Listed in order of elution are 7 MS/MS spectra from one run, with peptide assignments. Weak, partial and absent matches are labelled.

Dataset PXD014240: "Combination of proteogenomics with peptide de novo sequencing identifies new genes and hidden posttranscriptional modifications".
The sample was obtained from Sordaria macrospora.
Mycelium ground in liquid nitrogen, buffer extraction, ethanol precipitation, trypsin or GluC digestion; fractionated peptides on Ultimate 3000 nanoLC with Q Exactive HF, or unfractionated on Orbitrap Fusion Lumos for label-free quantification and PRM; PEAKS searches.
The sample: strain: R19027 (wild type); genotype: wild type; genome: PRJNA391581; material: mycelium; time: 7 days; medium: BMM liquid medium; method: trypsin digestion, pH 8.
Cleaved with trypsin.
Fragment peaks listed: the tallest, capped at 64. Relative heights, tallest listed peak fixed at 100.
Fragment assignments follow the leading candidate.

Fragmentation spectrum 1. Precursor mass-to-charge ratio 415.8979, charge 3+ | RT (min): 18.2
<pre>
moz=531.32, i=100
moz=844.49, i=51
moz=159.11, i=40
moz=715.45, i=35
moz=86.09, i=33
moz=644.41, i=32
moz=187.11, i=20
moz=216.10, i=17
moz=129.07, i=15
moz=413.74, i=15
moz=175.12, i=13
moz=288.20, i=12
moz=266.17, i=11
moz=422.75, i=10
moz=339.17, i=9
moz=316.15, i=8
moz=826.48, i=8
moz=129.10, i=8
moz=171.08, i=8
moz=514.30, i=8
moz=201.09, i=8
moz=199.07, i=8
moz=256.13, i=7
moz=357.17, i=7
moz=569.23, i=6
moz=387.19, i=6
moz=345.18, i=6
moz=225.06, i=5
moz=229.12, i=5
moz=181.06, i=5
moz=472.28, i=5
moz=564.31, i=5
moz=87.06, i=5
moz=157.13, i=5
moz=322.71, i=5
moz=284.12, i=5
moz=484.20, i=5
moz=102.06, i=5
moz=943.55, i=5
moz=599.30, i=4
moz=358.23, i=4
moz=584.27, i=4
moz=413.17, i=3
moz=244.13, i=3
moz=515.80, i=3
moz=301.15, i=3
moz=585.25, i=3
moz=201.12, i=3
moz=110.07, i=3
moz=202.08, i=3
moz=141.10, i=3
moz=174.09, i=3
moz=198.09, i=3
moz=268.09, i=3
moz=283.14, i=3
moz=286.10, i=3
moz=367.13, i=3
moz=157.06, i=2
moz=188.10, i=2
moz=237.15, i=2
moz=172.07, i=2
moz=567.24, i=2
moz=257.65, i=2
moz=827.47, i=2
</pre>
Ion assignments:
  86.09 L/I immonium
  87.06 N immonium
  102.06 E immonium
  159.11 internal SV-CO
  174.09 internal NS-CO
  175.12 y1
  187.11 internal SV
  188.10 a2
  198.09 b2-H2O
  199.07 b2-NH3
  201.09 internal EA
  201.12 internal VE-CO
  202.08 internal NS
  216.10 b2
  229.12 internal VE
  244.13 internal N(deam)K
  257.65 y4-NH3 2+
  266.17 y4 2+
  283.14 internal NSV-H2O
  286.10 b3-NH3
  288.20 y2
  301.15 internal NSV
  316.15 internal SVE
  322.71 y5 2+
  358.23 y6 2+
  387.19 internal SVEA
  413.74 y7-H2O 2+
  422.75 y7 2+
  472.28 y8 2+
  514.30 y4-NH3
  515.80 y9 2+
  531.32 y4
  564.31 y10-NH3 2+
  584.27 b6-H2O
  585.25 b6-NH3
  644.41 y5
  715.45 y6
  826.48 y7-H2O
  827.47 y7-NH3
  844.49 y7
  943.55 y8
ID: TNSVEAIN(deam)KLR
Match probability: 0.99
Close rivals: none
Mass error: -0.5 ppm

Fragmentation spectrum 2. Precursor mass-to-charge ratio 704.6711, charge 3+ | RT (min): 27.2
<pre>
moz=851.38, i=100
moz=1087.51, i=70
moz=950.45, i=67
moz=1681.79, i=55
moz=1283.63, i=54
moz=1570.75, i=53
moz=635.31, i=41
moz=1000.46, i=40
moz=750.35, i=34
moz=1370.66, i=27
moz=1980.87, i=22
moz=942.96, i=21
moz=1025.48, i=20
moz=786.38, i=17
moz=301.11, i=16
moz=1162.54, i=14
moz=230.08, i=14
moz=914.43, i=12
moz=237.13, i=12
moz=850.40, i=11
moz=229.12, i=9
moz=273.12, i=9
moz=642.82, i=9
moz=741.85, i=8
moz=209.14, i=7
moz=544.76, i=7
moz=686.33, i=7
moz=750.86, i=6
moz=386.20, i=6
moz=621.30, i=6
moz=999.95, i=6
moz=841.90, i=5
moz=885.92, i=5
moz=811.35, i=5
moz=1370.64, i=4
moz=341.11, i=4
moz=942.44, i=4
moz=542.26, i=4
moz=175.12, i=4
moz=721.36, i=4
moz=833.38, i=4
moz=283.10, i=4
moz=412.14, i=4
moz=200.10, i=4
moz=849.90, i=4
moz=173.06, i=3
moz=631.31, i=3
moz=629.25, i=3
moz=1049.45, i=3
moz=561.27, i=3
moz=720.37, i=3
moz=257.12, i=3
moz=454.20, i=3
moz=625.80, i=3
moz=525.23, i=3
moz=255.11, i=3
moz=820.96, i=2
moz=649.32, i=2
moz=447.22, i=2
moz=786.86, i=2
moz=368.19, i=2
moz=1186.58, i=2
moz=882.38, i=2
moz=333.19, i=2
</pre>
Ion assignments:
  173.06 internal N(deam)G
  175.12 y1
  200.10 internal AQ
  209.14 internal VH-CO
  229.12 b2
  230.08 internal N(deam)GG
  237.13 internal VH
  255.11 internal NAS-H2O
  257.12 internal GAQ
  273.12 internal NAS
  301.11 internal N(deam)GGA
  333.19 y3
  447.22 y4
  525.23 b6-NH3
  542.26 b6
  631.31 b13 2+
  635.31 y6
  741.85 y14-NH3 2+
  750.35 y7
  811.35 b9-H2O
  833.38 b17 2+
  849.90 y16 2+
  851.38 y8
  942.44 y19 2+
  950.45 y9
  999.95 y20 2+
  1025.48 b11
  1087.51 y10
  1162.54 b12
  1186.58 y11
  1283.63 y12
  1370.66 y13
  1570.75 y15
  1681.79 y16-NH3
  1980.87 y20-H2O
ID: LN(deam)GGAQAESPVHVTDSTNASR
Match probability: 0.99
Close rivals: none
Mass error: +1.7 ppm

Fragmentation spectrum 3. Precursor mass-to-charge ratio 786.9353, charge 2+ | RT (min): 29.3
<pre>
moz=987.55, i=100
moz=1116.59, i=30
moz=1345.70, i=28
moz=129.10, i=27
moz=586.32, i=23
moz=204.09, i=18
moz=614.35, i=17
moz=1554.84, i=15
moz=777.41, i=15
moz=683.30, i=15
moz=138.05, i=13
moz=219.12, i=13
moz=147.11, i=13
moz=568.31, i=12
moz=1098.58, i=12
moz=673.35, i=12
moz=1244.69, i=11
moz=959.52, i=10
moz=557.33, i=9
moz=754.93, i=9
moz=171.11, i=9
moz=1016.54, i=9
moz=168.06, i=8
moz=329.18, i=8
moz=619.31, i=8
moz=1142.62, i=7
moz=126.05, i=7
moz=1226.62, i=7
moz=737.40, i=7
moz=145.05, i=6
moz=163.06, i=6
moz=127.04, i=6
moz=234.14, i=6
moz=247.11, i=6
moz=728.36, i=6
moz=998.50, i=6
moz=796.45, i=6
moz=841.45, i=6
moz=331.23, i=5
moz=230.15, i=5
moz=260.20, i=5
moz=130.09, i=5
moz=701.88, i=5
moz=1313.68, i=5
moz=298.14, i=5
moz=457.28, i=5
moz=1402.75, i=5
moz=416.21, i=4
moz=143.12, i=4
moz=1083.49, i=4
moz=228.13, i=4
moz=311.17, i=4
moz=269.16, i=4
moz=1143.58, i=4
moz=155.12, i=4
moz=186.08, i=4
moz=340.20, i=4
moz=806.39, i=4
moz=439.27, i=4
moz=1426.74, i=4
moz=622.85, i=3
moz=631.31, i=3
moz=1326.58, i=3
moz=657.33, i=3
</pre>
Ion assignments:
  129.10 y1-H2O
  130.09 y1-NH3
  143.12 a2
  147.11 y1
  171.11 b2
  228.13 b3
  230.15 internal TK
  260.20 y2
  298.14 internal PEA
  311.17 b4-H2O
  329.18 b4
  331.23 y3
  416.21 internal GTKE
  439.27 b5-H2O
  457.28 b5
  557.33 y5
  568.31 b6-H2O
  586.32 b6
  614.35 y6
  622.85 y11 2+
  701.88 y13 2+
  737.40 y14 2+
  777.41 y7
  796.45 b8
  959.52 b9
  987.55 y9
  1016.54 b10
  1098.58 y10-H2O
  1116.59 y10
  1244.69 y11
  1313.68 b13
  1402.75 y13
  1426.74 b14
ID: VAGTKEPIYGPEAIK
Match probability: 0.99
Close rivals: none
Mass error: +0.1 ppm | Peptide ends: one end was not made by the enzyme

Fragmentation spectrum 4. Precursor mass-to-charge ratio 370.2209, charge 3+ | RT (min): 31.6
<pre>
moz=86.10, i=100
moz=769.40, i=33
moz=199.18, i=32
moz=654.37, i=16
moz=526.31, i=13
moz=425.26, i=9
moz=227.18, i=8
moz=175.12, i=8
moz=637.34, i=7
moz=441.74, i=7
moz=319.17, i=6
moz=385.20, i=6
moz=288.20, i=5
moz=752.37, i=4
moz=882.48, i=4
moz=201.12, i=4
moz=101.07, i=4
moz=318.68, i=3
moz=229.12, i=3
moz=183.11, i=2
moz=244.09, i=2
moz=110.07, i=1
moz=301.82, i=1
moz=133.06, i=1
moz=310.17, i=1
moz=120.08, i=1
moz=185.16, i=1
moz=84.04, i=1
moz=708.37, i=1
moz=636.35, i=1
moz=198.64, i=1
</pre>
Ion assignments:
  84.04 Q-NH3 immonium
  86.10 L/I immonium
  101.07 Q immonium
  110.07 H immonium
  175.12 y1
  199.18 a2
  201.12 internal LN(deam)-CO
  227.18 b2
  229.12 internal LN(deam)
  244.09 internal N(deam)Q
  288.20 y2
  318.68 y5-H2O 2+
  319.17 y5-NH3 2+
  385.20 y6 2+
  425.26 y3
  441.74 y7 2+
  526.31 y4
  636.35 y5-H2O
  637.34 y5-NH3
  654.37 y5
  752.37 y6-NH3
  769.40 y6
  882.48 y7
ID: ILLN(deam)QTHLR
Match probability: 0.99
Close rivals: none
Mass error: +0.7 ppm

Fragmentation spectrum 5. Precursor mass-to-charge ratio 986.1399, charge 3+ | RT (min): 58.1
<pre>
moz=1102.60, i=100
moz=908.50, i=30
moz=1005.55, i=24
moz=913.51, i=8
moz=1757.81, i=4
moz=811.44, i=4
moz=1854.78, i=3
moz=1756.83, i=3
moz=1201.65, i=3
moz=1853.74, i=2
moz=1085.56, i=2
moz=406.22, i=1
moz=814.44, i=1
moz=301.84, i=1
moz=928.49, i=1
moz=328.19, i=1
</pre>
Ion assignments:
  328.19 b3
  406.22 y7 2+
  811.44 y7
  908.50 y8
  1005.55 y9
  1085.56 y10-NH3
  1102.60 y10
  1201.65 y11
  1756.83 b16-H3PO4
  1854.78 b16
ID: VDLC(cam)DGDS(ph)PPKQSYLVPPPPTVTTHR
Match probability: 0.35
Close rivals: VDLC(cam)DGDSPPKQS(ph)YLVPPPPTVTTHR - 0.15
Too few site-determining ions to place the modification firmly.

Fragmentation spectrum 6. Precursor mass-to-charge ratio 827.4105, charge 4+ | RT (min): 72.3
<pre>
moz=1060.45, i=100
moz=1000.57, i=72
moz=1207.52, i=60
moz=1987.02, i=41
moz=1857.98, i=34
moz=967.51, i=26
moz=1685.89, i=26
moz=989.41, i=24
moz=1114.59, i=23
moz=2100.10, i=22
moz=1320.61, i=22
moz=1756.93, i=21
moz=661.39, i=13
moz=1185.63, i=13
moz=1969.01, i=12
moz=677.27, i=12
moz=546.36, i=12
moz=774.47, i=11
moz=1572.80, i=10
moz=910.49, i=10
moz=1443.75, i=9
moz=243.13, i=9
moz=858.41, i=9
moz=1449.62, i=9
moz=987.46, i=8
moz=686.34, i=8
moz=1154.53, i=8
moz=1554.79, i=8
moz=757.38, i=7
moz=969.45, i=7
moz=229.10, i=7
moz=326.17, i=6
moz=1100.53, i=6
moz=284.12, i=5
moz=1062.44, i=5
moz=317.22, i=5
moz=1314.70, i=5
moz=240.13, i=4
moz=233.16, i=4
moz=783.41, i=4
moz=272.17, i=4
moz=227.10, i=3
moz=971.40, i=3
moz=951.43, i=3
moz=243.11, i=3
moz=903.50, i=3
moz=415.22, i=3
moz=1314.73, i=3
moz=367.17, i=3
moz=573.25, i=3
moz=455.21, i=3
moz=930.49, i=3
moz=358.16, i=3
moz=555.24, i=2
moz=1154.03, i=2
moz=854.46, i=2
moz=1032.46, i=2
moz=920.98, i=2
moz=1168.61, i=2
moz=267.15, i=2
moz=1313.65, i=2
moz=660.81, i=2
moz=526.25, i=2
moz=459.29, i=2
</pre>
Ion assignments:
  229.10 a2
  243.13 internal LE
  284.12 internal PAD
  317.22 y3
  358.16 internal EID
  415.22 internal LETA
  455.21 internal DPEI
  546.36 y5
  660.81 b12 2+
  661.39 y6
  677.27 b6
  774.47 y7
  903.50 y8
  920.98 y17-NH3 2+
  971.40 b9-H2O
  989.41 b9
  1000.57 y9
  1032.46 a10
  1060.45 b10
  1154.03 b21 2+
  1207.52 b11
  1314.73 y12
  1320.61 b12
  1443.75 y13
  1554.79 y14-H2O
  1572.80 y14
  1685.89 y15
  1756.93 y16
  1857.98 y17
  1969.01 y18-H2O
  1987.02 y18
  2100.10 y19
ID: C(pyrocam)LPADHPSQAFLETALEEKADPEIDTKVAK
Match probability: 0.70
Close rivals: none

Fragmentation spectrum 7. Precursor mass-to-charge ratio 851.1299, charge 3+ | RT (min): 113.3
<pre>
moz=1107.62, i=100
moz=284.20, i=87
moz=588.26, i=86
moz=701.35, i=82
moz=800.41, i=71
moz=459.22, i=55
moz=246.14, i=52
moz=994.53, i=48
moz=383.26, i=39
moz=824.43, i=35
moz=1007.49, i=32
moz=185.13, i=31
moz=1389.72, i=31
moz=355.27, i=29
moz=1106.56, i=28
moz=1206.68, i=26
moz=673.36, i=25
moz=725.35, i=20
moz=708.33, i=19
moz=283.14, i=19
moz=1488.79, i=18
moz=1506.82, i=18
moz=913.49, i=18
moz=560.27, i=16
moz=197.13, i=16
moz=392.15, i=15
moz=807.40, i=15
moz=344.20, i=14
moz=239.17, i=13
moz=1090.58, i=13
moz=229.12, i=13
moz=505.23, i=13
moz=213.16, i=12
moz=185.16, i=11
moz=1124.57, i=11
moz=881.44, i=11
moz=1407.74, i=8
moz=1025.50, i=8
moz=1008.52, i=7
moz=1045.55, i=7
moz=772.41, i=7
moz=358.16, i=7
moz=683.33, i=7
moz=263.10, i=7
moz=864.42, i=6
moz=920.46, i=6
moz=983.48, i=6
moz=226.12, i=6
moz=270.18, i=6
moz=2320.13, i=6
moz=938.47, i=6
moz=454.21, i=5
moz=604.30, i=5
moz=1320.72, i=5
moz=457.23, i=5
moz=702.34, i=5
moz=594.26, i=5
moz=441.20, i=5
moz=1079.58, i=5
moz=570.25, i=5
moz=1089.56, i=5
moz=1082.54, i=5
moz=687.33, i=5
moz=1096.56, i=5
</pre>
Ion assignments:
  185.13 b2
  229.12 y2-NH3
  246.14 y2
  283.14 internal PQG
  284.20 b3
  344.20 internal PVF
  355.27 a4
  358.16 internal DEI
  383.26 b4
  392.15 internal FDE
  454.21 internal PQGGN
  457.23 internal DEIV
  459.22 internal PVFD
  505.23 internal FDEI
  588.26 internal PVFDE
  701.35 internal PVFDEI
  994.53 b11
  1045.55 y9
  1090.58 b12-NH3
  1107.62 b12
  1206.68 b13
  1320.72 b15
  1506.82 b17
ID: LAVVPQGGNTGLVGGSVPVFDEIVLN
Match probability: 0.90
Close rivals: none
Mass error: -0.6 ppm | Peptide ends: one end was not made by the enzyme